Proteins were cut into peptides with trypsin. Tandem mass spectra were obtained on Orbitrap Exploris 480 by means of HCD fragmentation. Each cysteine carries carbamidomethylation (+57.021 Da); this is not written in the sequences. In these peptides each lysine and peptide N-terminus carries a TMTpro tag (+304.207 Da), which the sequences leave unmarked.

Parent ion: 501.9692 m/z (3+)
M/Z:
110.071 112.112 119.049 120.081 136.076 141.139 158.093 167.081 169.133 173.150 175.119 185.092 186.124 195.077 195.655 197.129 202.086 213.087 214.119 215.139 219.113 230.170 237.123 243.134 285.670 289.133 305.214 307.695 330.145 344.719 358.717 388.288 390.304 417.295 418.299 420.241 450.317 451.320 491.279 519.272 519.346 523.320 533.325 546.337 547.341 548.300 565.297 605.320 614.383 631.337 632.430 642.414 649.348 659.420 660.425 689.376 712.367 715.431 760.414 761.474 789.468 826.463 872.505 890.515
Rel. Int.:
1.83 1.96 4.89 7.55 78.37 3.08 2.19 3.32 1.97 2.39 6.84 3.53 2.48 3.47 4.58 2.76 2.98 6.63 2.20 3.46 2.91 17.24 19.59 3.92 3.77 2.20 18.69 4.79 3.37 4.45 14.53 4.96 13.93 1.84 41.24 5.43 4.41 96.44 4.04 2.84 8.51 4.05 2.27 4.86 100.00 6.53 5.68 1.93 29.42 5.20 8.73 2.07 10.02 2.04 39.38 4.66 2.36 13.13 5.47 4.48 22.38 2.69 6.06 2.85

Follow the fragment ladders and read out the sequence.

A neutral mass of 1502.886 Da follows from the precursor at m/z 501.9692 with charge 3+.

y series, C-terminal residue first, counted from water plus a proton (19.018):
y1 451.320: +432.302 = K(+304.21)
y2 614.383: +163.063 = Y
y3 715.431: +101.048 = T
MH+ minus the last y ion: 788.46 = a stretch that the mass alone does not identify

b ions read from the N-terminal end; the starting point is a proton (1.007):
b1 418.299: +417.292 = L/I with the terminal +304.21
b2 547.341: +129.042 = E
b3 660.425: +113.084 = L/I
b4 789.468: +129.043 = E
b5 890.515: +101.047 = T
Last b ion to MH+ minus water: 595.37 = a gap that may be K(+304.21) + Y (this step gives no order)

The peptide comes out as IELETYK, calculated mass 1502.884 Da. These steps cannot tell L from I.

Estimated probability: 99%
Fragment annotation:
451.320: y1
614.383: y2
307.695: y2 2+
715.431: y3
418.299: b1
547.341: b2
660.425: b3
789.468: b4
890.515: b5
826.463: y4-H2O
642.414: b3-H2O
872.505: b5-H2O
390.304: a1
519.346: a2
632.430: a3
761.474: a4
215.139: internal EL-CO
243.134: internal EL
136.076: Y immonium
305.214: tag ion